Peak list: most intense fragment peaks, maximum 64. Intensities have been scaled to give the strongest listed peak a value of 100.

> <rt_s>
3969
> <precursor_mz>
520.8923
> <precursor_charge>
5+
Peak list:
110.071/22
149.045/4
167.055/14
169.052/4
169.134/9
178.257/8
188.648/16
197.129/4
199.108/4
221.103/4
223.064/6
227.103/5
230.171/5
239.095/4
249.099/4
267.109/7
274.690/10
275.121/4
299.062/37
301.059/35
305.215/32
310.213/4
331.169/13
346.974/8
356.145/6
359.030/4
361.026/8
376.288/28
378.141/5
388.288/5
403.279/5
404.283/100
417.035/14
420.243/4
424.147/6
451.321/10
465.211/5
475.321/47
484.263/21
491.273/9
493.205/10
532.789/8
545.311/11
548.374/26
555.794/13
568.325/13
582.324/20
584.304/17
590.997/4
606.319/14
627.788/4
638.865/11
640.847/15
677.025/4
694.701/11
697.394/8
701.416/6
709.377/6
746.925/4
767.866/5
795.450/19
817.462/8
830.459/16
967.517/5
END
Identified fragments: b1 404.283, b2 475.321, whole tag 305.215, a1 376.288, y2 548.374, H immonium 110.071, b6^2 484.263, b8^2 582.324, b5 830.459, y8^2 606.319, y7^2 555.794, b9^2 638.865, y2^2 274.690, int. PEEH 493.205, y1 451.321, int. PV-CO 169.134, y12^2 817.462, b7^2 532.789, int. EH 267.109, b4 701.416, int. PEE 356.145, y16^3 709.377, int. PE 227.103, b6 967.517, int. PV 197.129, int. PE-CO 199.108, y13^3 590.997, int. EH-H2O 249.099, int. PVL 310.213, y15^3 677.025
Candidates:
1) (tmtpro)-VAPEEHPVLLTEAPLNPK(tmtpro), carrying a calcium ion in place of two protons (+37.947 Da) at an undetermined site - highly likely

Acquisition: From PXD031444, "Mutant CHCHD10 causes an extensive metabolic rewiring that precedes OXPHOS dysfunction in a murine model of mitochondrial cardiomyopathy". Sample from Mus musculus. Sample conditions: material: heart. The proteins underwent trypsin digestion. Fragmentation by HCD; spectra measured on Orbitrap Fusion Lumos.